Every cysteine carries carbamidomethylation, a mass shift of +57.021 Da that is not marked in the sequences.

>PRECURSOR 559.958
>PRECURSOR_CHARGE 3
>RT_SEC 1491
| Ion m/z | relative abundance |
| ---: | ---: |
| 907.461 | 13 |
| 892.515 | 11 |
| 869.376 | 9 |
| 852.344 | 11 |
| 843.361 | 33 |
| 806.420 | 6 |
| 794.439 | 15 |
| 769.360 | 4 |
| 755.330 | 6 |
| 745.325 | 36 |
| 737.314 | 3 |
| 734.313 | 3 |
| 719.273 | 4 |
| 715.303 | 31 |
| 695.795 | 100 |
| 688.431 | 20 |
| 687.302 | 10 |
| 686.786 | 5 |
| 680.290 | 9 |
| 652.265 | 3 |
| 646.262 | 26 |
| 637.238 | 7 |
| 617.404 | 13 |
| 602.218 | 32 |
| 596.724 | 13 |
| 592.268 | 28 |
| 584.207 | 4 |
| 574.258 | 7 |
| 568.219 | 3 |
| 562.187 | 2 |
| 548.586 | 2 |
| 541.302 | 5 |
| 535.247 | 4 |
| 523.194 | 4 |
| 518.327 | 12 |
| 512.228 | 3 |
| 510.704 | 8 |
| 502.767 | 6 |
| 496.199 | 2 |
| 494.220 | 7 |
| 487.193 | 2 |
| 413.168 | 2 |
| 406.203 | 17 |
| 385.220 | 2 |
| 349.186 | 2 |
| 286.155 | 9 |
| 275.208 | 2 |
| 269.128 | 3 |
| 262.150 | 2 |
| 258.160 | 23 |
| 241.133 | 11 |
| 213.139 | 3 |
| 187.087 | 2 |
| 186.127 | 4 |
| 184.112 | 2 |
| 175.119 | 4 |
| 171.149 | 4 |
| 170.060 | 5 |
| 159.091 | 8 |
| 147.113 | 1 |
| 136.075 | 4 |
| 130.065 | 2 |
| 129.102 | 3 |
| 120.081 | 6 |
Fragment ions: 147.11 = y1 | 275.21 = y2 | 518.33 = y5 | 617.40 = y6 | 688.43 = y7 | 892.52 = y9 | 487.19 = b4 | 602.22 = b5 | 715.30 = b6 | 843.36 = b8 | 129.10 = y1-H2O | 584.21 = b5-H2O | 120.08 = immonium F | 136.08 = immonium Y
Call: HGEYDLAGFAVGSVKK
Certainty: 0.99
Elemental formula: C76H116N20O23; Monoisotopic mass: 1676.8522 Da; Explained intensity: 27%; Backbone bonds with an ion: 10 of 15; Measured neutral mass: 1676.852 Da; Order not fixed by the main ion series: H1-Y4, G12-V14

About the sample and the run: The biological source of the sample is Polytomella sp. SAG 198.80. Recorded for this sample: strain: SAG 198.80; material: cells; medium: HAP medium with acetate (1 gC/L); time: exponential growth phase. Protease for the digest: trypsin. Spectrometer: Q Exactive HF.